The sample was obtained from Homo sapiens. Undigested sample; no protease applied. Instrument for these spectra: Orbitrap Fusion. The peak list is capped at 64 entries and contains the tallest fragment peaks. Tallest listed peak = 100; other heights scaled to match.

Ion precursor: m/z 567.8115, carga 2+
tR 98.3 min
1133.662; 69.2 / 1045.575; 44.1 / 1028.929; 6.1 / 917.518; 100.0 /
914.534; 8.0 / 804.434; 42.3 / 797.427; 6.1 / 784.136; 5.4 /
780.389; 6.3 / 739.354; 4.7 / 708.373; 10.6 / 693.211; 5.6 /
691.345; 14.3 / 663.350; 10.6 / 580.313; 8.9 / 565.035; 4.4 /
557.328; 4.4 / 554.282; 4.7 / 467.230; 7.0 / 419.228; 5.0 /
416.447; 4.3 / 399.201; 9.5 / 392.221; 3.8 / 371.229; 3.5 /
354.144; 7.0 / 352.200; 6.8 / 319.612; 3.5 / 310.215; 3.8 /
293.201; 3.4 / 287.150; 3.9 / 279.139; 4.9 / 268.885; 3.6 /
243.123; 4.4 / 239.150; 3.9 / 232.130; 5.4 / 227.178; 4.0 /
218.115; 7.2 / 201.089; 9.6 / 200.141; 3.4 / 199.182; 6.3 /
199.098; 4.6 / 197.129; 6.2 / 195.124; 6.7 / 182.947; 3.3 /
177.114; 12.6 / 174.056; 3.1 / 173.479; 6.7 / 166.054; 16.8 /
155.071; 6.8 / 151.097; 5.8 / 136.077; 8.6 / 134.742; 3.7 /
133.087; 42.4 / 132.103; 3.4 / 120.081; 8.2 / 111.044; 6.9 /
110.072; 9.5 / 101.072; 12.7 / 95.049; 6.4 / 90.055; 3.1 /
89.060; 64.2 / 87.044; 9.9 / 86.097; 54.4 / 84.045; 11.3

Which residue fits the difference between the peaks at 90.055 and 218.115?
Between the peaks lies a gap of 128.060, matching glutamine (Q), for which the residue mass is 128.059.

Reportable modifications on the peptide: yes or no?
Yes, the peptide has cyclisation to pyroglutamate on the N-terminus.

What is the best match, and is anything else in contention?
(-17.03)-QLIDTHLLQA
Confidence: fairly high, 90%
Other contenders: none

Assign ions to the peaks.
84.05 → a1
86.10 → immonium L/I
90.06 → y1
101.07 → immonium Q
110.07 → immonium H
197.13 → a2
199.18 → internal-LI-CO
201.09 → y2-NH3
218.12 → y2
227.18 → internal-LI
310.22 → a3
352.20 → internal-THL
354.14 → internal-DTH
467.23 → internal-IDTH
554.28 → b5
663.35 → a6
691.35 → b6
780.39 → y7-NH3
797.43 → y7
804.43 → b7
917.52 → b8
1045.58 → b9

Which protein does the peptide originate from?
Protein PRRC2C (PRRC2C, Q9Y520), residues 2537 to 2546.